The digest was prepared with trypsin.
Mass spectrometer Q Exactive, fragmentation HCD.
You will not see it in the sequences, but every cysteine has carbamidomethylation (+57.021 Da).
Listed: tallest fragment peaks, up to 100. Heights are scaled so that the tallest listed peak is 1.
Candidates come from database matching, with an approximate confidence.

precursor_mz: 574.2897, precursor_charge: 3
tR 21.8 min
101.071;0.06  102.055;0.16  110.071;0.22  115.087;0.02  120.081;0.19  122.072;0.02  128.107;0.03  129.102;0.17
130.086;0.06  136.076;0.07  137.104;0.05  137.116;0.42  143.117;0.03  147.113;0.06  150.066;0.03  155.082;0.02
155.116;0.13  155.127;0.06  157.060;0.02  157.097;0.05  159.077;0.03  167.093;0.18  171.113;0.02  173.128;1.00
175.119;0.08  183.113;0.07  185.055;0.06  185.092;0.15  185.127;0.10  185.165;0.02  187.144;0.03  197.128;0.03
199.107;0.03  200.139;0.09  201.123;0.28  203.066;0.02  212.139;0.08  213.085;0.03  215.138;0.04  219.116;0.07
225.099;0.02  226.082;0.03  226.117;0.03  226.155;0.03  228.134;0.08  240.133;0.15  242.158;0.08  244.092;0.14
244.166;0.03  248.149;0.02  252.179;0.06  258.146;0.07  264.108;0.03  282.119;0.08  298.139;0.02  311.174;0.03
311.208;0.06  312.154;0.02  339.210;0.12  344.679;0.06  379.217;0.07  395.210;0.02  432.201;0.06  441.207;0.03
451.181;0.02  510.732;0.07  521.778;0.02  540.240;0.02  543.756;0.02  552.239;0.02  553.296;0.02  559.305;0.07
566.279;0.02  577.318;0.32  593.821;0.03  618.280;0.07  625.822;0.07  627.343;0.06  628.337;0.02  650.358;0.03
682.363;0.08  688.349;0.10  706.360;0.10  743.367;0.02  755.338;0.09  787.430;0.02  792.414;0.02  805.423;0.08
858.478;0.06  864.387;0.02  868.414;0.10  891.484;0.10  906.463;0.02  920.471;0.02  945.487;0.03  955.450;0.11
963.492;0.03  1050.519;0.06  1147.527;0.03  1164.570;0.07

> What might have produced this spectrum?
SLENLNSGTVEPTHSK[+8.0142] (prob. 99%)

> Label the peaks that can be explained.
102.055 is imm(E), 110.071 is imm(H), 137.116 is y1-H2O, 155.127 is y1, 173.128 is a2, 183.113 is b2-H2O, 201.123 is b2, 240.133 is int(GTV-H2O), 242.158 is y2, 258.146 is int(GTV), 312.154 is b3-H2O, 344.679 is y6-H2O(2+), 379.217 is y3, 559.305 is y5-H2O, 577.318 is y5, 688.349 is y6-H2O, 706.360 is y6, 805.423 is y7, 906.463 is y8, 945.487 is y9-H2O, 963.492 is y9, 1050.519 is y10, 1147.527 is y11-NH3, 1164.570 is y11

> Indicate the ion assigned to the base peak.
The signal at m/z 173.128 is annotated a2: the first 2 residues (SL), charge 1+, minus CO.

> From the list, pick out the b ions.
b2.